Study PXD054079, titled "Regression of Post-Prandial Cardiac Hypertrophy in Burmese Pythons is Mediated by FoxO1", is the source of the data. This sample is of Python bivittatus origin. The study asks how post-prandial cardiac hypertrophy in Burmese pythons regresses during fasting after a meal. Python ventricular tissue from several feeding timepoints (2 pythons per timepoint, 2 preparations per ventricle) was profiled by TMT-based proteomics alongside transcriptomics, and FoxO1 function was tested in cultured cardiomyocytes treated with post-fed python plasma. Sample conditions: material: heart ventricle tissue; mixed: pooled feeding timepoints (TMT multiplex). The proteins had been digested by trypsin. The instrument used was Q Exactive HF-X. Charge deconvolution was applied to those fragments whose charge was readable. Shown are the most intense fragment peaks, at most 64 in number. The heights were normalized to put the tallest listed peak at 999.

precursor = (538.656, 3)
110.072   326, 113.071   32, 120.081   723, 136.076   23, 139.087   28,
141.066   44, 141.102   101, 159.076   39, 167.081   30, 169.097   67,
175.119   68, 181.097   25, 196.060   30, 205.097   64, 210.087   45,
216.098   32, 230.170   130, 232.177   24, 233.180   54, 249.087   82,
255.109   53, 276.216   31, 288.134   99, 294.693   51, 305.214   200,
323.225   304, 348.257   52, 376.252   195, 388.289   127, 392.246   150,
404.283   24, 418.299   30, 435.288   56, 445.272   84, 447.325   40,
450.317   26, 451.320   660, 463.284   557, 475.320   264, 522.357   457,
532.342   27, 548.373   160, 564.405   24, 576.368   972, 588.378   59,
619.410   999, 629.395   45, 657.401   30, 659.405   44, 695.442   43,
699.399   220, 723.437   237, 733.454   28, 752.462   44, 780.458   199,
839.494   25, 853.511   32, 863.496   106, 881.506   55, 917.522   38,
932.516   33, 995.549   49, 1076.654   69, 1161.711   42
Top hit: [+304.2071]-SAIFGTNPAK[+304.2071], probability 0.99
Elemental formula: C61[13C]14H122N14[15N]4O20; Monoisotopic mass: 1612.9434 Da; Intensity explained: 68%; Bond coverage: 9 of 9; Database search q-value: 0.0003; Protein: Complement factor H-related protein 5-like (LOC107326669, A0A9F5IWA7); Measured neutral mass: 1612.946 Da; Residues the ladder does not order: none
Assignments:
mz,ion
120.08,immonium F
141.07,int. GT-H2O
141.10,int. PA-CO
159.08,int. GT
169.10,int. PA
205.10,int. FG
216.10,int. TN
305.21,intact tag
392.25,b1
435.29,a2
445.27,b2-H2O
451.32,y1
463.28,b2
522.36,y2
548.37,a3
576.37,b3
619.41,y3
695.44,a4
723.44,b4
733.45,y4
752.46,a5
780.46,b5
853.51,a6
863.50,b6-H2O
881.51,b6
995.55,b7